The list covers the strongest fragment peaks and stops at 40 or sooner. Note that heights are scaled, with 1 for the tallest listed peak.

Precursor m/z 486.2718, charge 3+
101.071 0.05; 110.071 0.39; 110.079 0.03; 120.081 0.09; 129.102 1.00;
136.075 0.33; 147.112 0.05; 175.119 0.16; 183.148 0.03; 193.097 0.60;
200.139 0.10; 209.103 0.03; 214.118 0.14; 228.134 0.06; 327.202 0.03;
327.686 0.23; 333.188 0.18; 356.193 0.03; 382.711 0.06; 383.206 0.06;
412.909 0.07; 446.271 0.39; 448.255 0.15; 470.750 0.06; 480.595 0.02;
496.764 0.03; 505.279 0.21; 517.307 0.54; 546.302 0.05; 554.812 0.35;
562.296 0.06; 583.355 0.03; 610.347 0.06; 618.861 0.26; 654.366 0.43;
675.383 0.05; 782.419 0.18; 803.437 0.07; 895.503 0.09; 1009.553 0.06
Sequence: GYKVNLQHALGTR, probability 99%
Mods: none
Monoisotopic mass: 1455.7946 Da
Mass error: -0.7 ppm
Share of listed intensity explained: 82%
Backbone bonds with an ion: 10 of 12
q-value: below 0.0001
Measured neutral mass: 1455.794 Da
Order not fixed by the main ion series: G1-Y2, G11-T12
What each peak is: 193.10 [a2], 517.31 [y5], 654.37 [y6], 110.07 [immonium H], 446.27 [y4], 554.81 [y10^2+], 136.08 [immonium Y], 618.86 [y11^2+], 327.69 [y6^2+], 505.28 [y9^2+], 782.42 [y7], 333.19 [y3], 175.12 [y1], 448.26 [b4], 214.12 [int. VN], 200.14 [int. NL-CO], 895.50 [y8], 412.91 [y11^3+], 803.44 [b7], 1009.55 [y9], 382.71 [y7-H2O^2+], 383.21 [y7-NH3^2+], 562.30 [b5], 228.13 [int. NL], 610.35 [y11-NH3^2+], 470.75 [b8^2+], 101.07 [immonium Q], 546.30 [y10-NH3^2+], 675.38 [b6], 496.76 [y9-NH3^2+], 209.10 [int. HA], 327.20 [int. VNL], 356.19 [int. NLQ], 480.60 [p-NH3^3+]

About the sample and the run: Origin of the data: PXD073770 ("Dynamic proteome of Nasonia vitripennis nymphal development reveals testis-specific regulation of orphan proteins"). Organism: Nasonia vitripennis. Digestion of the proteins employed trypsin. Measured on Q Exactive HF.